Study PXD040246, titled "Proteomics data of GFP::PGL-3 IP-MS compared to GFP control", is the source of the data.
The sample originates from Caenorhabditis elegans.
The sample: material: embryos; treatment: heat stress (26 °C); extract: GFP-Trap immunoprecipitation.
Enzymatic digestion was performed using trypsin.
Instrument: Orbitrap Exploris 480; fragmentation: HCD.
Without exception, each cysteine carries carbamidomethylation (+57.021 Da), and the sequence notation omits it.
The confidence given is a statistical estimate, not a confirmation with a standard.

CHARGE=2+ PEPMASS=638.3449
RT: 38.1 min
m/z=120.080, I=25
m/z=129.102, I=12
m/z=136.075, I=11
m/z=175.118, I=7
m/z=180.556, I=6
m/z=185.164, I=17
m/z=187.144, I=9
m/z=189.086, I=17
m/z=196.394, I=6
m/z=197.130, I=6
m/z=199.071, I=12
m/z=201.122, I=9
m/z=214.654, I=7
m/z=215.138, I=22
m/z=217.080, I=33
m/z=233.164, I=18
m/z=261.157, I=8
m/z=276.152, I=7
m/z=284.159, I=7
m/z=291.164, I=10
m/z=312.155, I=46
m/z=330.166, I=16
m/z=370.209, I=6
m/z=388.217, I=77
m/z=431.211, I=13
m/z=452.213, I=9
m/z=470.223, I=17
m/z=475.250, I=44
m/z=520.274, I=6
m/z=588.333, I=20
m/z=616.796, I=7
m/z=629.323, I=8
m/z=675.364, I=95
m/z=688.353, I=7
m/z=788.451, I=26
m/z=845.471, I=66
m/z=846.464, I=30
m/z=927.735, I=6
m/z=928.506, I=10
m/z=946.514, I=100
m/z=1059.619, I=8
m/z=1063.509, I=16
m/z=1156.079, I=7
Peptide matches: {"DTITGISLSPSGK": "99%"}
Modifications: none | Formula: C54H94N14O21 | Bonds covered: 9 of 12 | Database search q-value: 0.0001 | From protein: U5 small nuclear ribonucleoprotein 40 kDa protein (snrp-40.1, Q19211) | Protein positions: 208-220 | Order taken from the database: D1-T2, S11-K13
Assignments:
m/z=120.080, I=25 <n/a>
m/z=129.102, I=12 <y1-H2O>
m/z=136.075, I=11 <n/a>
m/z=175.118, I=7 <n/a>
m/z=180.556, I=6 <n/a>
m/z=185.164, I=17 <n/a>
m/z=187.144, I=9 <internal-TI-CO>
m/z=189.086, I=17 <a2>
m/z=196.394, I=6 <n/a>
m/z=197.130, I=6 <internal-TI-H2O>
m/z=199.071, I=12 <b2-H2O>
m/z=201.122, I=9 <internal-IS>
m/z=214.654, I=7 <n/a>
m/z=215.138, I=22 <internal-TI>
m/z=217.080, I=33 <b2>
m/z=233.164, I=18 <n/a>
m/z=261.157, I=8 <n/a>
m/z=276.152, I=7 <n/a>
m/z=284.159, I=7 <n/a>
m/z=291.164, I=10 <y3>
m/z=312.155, I=46 <b3-H2O>
m/z=330.166, I=16 <b3>
m/z=370.209, I=6 <y4-H2O>
m/z=388.217, I=77 <y4>
m/z=431.211, I=13 <b4>
m/z=452.213, I=9 <n/a>
m/z=470.223, I=17 <b5-H2O>
m/z=475.250, I=44 <y5>
m/z=520.274, I=6 <n/a>
m/z=588.333, I=20 <y6>
m/z=616.796, I=7 <n/a>
m/z=629.323, I=8 <n/a>
m/z=675.364, I=95 <y7>
m/z=688.353, I=7 <b7>
m/z=788.451, I=26 <y8>
m/z=845.471, I=66 <y9>
m/z=846.464, I=30 <n/a>
m/z=927.735, I=6 <n/a>
m/z=928.506, I=10 <y10-H2O>
m/z=946.514, I=100 <y10>
m/z=1059.619, I=8 <y11>
m/z=1063.509, I=16 <n/a>
m/z=1156.079, I=7 <n/a>